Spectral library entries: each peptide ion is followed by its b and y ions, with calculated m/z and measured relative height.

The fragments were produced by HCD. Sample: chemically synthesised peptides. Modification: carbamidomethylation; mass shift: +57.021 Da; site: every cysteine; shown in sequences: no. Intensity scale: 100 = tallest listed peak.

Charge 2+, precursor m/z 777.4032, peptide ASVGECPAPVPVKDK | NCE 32
147.113 (5) y1+
159.076 (6) b2+
258.145 (3) b3+
262.140 (13) y2+
315.166 (8) b4+
390.235 (20) y3+
391.742 (2) y7++
444.209 (10) b5+
475.787 (3) y9++
489.303 (3) y4+
555.802 (18) y10++
586.356 (93) y5+
604.240 (8) b6+
648.834 (25) y12++
685.424 (2) y6+
698.369 (23) y13++
701.292 (2) b7+
741.885 (11) y14++
772.329 (6) b8+
782.477 (41) y7+
853.514 (10) y8+
869.382 (1) b9+
950.567 (100) y9+
968.451 (11) b10+
1110.598 (31) y10+
1164.572 (3) b12+
1239.640 (7) y11+
1296.662 (27) y12+
1395.730 (2) y13+
1407.694 (2) b14+

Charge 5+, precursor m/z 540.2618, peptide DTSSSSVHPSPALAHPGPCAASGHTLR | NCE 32
175.119 (12) y1+
217.082 (32) b2+
263.658 (12) y4++
288.203 (4) y2+
292.169 (5) y5++
335.685 (10) y6++
357.178 (1) y10+++
371.204 (6) y7++
389.251 (12) y3+
406.722 (4) y8++
408.536 (27) y12+++
454.223 (7) y13+++
486.738 (5) y9++
493.215 (3) b10++
526.310 (7) y4+
535.264 (27) y10++
563.775 (17) y11++
571.627 (25) y17+++
583.331 (15) y5+
600.637 (5) y18+++
612.301 (100) y12++
632.988 (13) y19+++
669.320 (4) b14++
670.363 (27) y6+
678.674 (9) y20+++
680.831 (5) y13++
716.349 (5) y14++
741.400 (16) y7+
769.719 (9) y23+++
772.891 (3) y15++
798.729 (4) y24+++
812.437 (9) y8+
856.936 (15) y17++
900.452 (6) y18++
948.979 (10) y19++
972.468 (3) y9+
1126.542 (4) y11+
1223.595 (8) y12+

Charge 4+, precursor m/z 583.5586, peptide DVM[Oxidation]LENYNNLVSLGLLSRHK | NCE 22
147.113 (6) y1+
215.103 (10) b2+
362.138 (16) b3+
405.751 (5) y7++
462.293 (3) y8++
475.222 (12) b4+
484.288 (5) y13+++
505.809 (44) y9++
527.305 (4) y4+
538.642 (8) y14+++
555.343 (100) y10++
604.265 (13) b5+
611.885 (27) y11++
657.365 (5) y17+++
668.907 (38) y12++
706.377 (16) y18+++
718.308 (13) b6+
725.928 (29) y13++
864.481 (5) y15++
881.371 (9) b7+
1109.457 (7) b9+

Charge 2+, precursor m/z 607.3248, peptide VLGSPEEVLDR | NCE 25
175.119 (3) y1+
213.160 (42) b2+
270.181 (10) b3+
290.146 (2) y2+
357.213 (18) b4+
403.230 (3) y3+
429.222 (32) y7++
454.266 (1) b5+
472.738 (7) y8++
501.249 (2) y9++
502.298 (4) y4+
557.791 (13) y10++
583.309 (1) b6+
631.341 (4) y5+
712.351 (1) b7+
760.384 (3) y6+
811.420 (1) b8+
857.436 (76) y7+
924.504 (1) b9+
944.468 (8) y8+
1001.490 (100) y9+
1039.531 (1) b10+
1114.574 (5) y10+

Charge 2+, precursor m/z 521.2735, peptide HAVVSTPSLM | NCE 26
150.058 (72) y1+
263.142 (48) y2+
308.172 (10) b3+
346.690 (6) b7++
390.206 (22) b8++
407.240 (23) b4+
446.748 (5) b9++
447.227 (67) y4+
494.272 (14) b5+
595.320 (77) b6+
779.405 (100) b8+
892.489 (51) b9+

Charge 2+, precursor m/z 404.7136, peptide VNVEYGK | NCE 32
147.113 (22) y1+
204.134 (51) y2+
214.119 (65) b2+
313.187 (3) b3+
367.198 (100) y3+
442.230 (2) b4+
496.240 (46) y4+
595.309 (63) y5+
605.293 (4) b5+
709.352 (70) y6+